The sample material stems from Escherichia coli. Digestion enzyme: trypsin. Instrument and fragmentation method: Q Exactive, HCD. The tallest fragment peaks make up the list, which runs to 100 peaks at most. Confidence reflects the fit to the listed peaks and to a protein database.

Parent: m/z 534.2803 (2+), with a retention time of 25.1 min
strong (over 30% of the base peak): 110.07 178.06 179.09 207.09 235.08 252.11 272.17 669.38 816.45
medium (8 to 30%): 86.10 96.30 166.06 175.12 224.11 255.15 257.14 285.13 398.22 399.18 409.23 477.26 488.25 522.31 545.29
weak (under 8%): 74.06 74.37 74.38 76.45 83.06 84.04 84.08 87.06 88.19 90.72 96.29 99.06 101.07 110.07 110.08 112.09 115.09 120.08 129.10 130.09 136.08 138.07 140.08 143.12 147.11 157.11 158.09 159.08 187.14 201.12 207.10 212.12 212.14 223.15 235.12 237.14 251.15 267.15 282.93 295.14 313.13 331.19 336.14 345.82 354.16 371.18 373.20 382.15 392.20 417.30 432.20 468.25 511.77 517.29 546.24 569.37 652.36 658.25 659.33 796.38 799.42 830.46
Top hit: (+57.02)-GHFFLHPR 0.80 or GH(+57.02)FFLHPR 0.05 or something else 0.15
Taxon: Escherichia coli
Observed mass: 1066.546 Da
Explained peaks (first sequence): y1 = 175.12, y2 = 272.17, y3 = 409.23, y4 = 522.31, y5 = 669.38, y6 = 816.45, y7²⁺ = 477.26, b2 = 252.11, b3 = 399.18, b4 = 546.24, b5 = 659.33, b6 = 796.38, y1-H2O = 157.11, y1-NH3 = 158.09, y2-NH3 = 255.15, y3-NH3 = 392.20, y5-NH3 = 652.36, y6-NH3 = 799.42, a1 = 87.06, a2 = 224.11, a3 = 371.18, int. LH-CO = 223.15, int. HP = 235.12, int. LH = 251.15, int. HF-CO = 257.14, int. FF-CO = 267.15, int. HF = 285.13, int. FF = 295.14, int. FLH = 398.22, int. HFF = 432.20, int. HFFL = 545.29, Imm-L/I = 86.10, Imm-H = 110.07, Imm-R-NH3 = 112.09, Imm-F = 120.08